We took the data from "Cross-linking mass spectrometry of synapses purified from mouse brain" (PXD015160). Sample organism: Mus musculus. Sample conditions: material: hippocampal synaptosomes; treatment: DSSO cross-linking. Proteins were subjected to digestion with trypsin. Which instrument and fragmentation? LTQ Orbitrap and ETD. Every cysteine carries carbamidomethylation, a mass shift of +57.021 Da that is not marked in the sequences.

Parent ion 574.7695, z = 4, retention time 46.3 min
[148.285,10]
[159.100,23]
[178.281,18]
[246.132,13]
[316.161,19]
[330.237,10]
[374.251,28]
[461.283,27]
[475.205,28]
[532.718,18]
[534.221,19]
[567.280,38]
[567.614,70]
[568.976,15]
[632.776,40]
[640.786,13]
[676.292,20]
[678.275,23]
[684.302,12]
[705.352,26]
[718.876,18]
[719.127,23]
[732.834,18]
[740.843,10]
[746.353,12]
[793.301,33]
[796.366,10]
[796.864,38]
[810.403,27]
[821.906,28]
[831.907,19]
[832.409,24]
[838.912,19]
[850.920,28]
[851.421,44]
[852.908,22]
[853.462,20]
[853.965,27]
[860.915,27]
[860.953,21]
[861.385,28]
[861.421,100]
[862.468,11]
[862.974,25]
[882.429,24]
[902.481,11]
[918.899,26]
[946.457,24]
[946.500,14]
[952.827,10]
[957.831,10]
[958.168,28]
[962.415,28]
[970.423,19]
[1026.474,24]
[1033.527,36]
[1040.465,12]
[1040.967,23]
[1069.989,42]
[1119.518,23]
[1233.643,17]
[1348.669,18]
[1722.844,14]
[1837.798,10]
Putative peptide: LSRSDEQLSSLDRDSGQCSR (0.99)
Modifications: only the fixed ones
Theoretical neutral mass: 2295.0509 Da
Precursor mass error: -0.9 ppm
Cleavages seen: 16 of 19
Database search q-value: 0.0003
Protein: CRK SH3-binding GNRP (Rapgef1, Q3UHC1)
Organism: Mus musculus
Residues the ladder does not order: L1-S2, S10-L11, S15-G16
What each peak is: 159.10 is z1 | 246.13 is z2 | 374.25 is c3 | 461.28 is c4 | 475.21 is z8++ | 532.72 is z9++ | 534.22 is z4 | 632.78 is z11++ | 676.29 is z12++ | 678.28 is z6 | 705.35 is c6 | 732.83 is z13++ | 793.30 is z7 | 796.86 is z14++ | 810.40 is c14++ | 861.39 is z15++ | 882.43 is c16++ | 918.90 is z16++ | 946.46 is c17++ | 946.50 is c8 | 962.42 is z17++ | 1026.47 is c18++ | 1033.53 is c9 | 1040.47 is z18++ | 1040.97 is z18++ iso1 | 1069.99 is c19++ | 1233.64 is c11 | 1348.67 is c12 | 1837.80 is z16+H